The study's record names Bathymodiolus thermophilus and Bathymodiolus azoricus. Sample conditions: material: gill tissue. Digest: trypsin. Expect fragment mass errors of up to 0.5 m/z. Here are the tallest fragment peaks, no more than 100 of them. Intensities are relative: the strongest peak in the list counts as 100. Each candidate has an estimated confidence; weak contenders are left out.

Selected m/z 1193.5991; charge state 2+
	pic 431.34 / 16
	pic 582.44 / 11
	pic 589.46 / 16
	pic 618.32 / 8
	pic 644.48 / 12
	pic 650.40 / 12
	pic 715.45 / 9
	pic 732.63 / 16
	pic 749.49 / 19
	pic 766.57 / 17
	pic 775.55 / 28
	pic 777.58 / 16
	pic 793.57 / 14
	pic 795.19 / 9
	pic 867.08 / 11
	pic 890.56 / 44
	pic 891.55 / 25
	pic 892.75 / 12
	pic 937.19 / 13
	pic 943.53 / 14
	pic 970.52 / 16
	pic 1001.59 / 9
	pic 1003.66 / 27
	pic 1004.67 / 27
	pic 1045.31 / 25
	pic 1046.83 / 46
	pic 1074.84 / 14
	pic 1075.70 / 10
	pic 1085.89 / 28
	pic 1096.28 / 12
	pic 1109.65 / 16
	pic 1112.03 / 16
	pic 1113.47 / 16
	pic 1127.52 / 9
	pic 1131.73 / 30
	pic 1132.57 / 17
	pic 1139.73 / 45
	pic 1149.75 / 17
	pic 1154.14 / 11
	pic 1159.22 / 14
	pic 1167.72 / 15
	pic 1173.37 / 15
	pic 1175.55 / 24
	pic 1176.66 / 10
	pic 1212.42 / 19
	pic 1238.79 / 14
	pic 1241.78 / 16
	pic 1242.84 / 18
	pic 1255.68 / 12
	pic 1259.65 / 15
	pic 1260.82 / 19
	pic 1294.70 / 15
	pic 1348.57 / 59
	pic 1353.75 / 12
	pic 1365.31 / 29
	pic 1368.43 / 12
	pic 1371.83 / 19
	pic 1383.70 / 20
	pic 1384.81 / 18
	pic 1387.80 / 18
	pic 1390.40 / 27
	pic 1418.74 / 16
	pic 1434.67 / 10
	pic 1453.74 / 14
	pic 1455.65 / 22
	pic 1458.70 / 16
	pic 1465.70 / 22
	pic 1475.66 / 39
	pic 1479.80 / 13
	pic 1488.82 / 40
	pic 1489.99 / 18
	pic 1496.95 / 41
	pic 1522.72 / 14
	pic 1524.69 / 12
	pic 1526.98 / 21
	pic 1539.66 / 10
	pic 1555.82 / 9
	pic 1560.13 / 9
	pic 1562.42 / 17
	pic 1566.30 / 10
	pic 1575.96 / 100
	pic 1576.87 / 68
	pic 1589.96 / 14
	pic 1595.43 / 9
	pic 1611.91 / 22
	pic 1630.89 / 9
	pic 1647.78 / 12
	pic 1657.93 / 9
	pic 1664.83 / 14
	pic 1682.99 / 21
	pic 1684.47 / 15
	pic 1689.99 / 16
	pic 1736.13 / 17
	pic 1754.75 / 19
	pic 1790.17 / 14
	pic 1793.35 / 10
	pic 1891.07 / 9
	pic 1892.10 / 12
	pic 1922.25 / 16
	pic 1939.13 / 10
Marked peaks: 775.55 [y8], 890.56 [y9 +D], 1003.66 [y10 +I], 1074.84 [y11 +A], 1131.73 [y12 +G], 1259.65 [y13 +Q], 1387.80 [y14 +Q], 1488.82 [y15 +T], 1575.96 [y16 +S], 1790.17 [y18 +TI], 1891.07 [y19 +T], 1127.52 [b10], 1255.68 [b11 +Q], 1383.70 [b13 +GA], 1496.95 [b14 +I], 1611.91 [b15 +D], 1682.99 [b16 +A], 1939.13 [b19 +ANA], 431.34 [y4-17], 1241.78 [y13-18], 793.57 [b7-18], 1109.65 [b10-18], 1238.79 [b11-17], 1294.70 [b12-18], 1479.80 [b14-17], 1664.83 [b16-18], 891.55 [y9 iso1], 1075.70 [y11 iso1], 1132.57 [y12 iso1], 1384.81 [b13 iso1], 1489.99 [y15 iso1], 1576.87 [y16 iso1], 1892.10 [y19 iso1]
Best match: NFSFTTISTQQGAIDAANATTVK 99%
Chemical formula: C103H164N28O37
Calculated mass: 2385.1812 Da
Precursor mass error: +1.0 ppm
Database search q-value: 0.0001